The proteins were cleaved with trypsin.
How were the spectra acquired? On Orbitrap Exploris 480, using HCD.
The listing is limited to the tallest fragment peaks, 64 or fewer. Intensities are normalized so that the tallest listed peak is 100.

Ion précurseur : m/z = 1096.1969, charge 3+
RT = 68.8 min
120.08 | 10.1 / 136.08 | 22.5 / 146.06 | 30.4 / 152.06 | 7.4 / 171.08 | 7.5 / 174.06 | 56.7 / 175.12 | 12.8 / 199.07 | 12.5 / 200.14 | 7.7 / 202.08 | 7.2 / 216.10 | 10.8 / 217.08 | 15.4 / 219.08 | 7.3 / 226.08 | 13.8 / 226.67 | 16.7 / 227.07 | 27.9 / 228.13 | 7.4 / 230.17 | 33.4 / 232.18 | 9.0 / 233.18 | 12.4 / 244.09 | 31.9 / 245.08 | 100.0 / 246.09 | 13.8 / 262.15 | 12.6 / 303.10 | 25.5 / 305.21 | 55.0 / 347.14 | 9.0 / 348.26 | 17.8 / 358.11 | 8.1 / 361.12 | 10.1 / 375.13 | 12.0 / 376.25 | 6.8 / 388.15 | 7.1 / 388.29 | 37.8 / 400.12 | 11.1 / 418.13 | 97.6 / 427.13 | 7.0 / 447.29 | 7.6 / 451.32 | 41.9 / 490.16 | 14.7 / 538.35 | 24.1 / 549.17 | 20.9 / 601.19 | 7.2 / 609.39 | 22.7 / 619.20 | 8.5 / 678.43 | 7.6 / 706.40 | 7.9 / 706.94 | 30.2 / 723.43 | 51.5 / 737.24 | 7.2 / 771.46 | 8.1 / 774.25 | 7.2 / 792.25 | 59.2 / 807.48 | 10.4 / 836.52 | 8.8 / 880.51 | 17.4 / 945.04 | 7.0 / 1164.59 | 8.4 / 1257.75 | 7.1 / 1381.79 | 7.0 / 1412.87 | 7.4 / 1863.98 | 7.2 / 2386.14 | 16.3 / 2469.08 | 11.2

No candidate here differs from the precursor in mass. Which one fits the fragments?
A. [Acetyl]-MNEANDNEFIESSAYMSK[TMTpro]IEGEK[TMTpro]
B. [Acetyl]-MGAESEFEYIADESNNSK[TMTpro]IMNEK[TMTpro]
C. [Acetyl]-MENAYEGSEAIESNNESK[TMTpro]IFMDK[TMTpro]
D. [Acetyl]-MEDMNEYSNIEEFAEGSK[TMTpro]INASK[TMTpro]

D: [Acetyl]-MEDMNEYSNIEEFAEGSK[TMTpro]INASK[TMTpro].

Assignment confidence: high
Peak identities: 120.08 is immonium F | 136.08 is immonium Y | 146.06 is a_1 | 174.06 is b_1 | 200.14 is internal-NI-CO | 202.08 is internal-SN | 216.10 is internal-NE-CO | 217.08 is internal-ED-CO | 226.08 is internal-NE-H2O | 227.07 is internal-ED-H2O | 228.13 is internal-NI | 244.09 is internal-NE | 245.08 is internal-ED | 246.09 is internal-MN | 303.10 is b_2 | 305.21 is tag ion | 361.12 is internal-DMN | 375.13 is internal-MNE | 400.12 is b_3-H2O | 418.13 is b_3 | 451.32 is y_1 | 490.16 is internal-EDMN | 538.35 is y_2 | 549.17 is b_4 | 609.39 is y_3 | 678.43 is y_7++ | 706.40 is y_4-NH3 | 706.94 is y_8++ | 723.43 is y_4 | 771.46 is y_9++ | 774.25 is b_6-H2O | 792.25 is b_6 | 836.52 is y_5 | 880.51 is y_11++ | 945.04 is y_12++ | 1412.87 is y_8